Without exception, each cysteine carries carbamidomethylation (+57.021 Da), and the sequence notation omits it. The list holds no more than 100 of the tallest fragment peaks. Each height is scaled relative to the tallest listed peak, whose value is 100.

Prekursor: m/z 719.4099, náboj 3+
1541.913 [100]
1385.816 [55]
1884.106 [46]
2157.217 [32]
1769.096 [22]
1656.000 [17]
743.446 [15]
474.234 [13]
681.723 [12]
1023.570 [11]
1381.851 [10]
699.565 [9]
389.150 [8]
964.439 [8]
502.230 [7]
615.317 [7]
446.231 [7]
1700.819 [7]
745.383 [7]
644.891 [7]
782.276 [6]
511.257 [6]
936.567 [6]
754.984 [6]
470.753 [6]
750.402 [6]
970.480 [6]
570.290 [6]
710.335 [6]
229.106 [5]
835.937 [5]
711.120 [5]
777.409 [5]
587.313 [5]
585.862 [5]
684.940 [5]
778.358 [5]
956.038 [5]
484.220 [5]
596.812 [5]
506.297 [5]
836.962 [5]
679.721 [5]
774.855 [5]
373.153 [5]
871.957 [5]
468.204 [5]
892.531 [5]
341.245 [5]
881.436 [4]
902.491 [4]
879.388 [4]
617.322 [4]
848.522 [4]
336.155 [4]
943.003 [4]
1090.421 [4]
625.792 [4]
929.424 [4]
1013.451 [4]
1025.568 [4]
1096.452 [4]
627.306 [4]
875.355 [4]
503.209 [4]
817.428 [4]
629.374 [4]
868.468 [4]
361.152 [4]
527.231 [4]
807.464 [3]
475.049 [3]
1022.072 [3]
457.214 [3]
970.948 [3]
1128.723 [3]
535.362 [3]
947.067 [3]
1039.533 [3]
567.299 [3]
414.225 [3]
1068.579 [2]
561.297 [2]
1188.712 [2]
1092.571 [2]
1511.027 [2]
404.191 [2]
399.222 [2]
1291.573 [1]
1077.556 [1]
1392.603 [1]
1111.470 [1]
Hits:
1) LCDLLGVPRPQLVPKPIPGS | strong
Chemical formula: C98H166N26O26S | Calculated mass: 2155.2187 Da | Error: -5.0 ppm | Backbone bonds with an ion: 7 of 19 | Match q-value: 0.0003 | Source protein: Tubulin-specific chaperone D (Tbcd, Q8BYA0) | Organism: Mus musculus
Marked peaks: 644.89 (y12 2+) | 1385.82 (y13) | 1541.91 (y15) | 1022.07 (y19 2+) | 681.72 (y19 3+) | 389.15 (b3) | 502.23 (b4) | 615.32 (b5) | 868.47 (b8) | 892.53 (b16 2+) | 484.22 (b4-H2O) | 361.15 (a3) | 399.22 (int(DLLG))

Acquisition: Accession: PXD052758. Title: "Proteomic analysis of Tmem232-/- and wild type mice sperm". The analysed material came from Mus musculus. Sample conditions: material: sperm from caudal epididymis; time: 8 weeks old; multiplexed genotypes: Tmem232 knockout and wild type. The proteins underwent trypsin digestion. The data come from timsTOF Pro. Peaks come from MaxQuant's processed lists, in which most multiply charged fragments are given as 1+.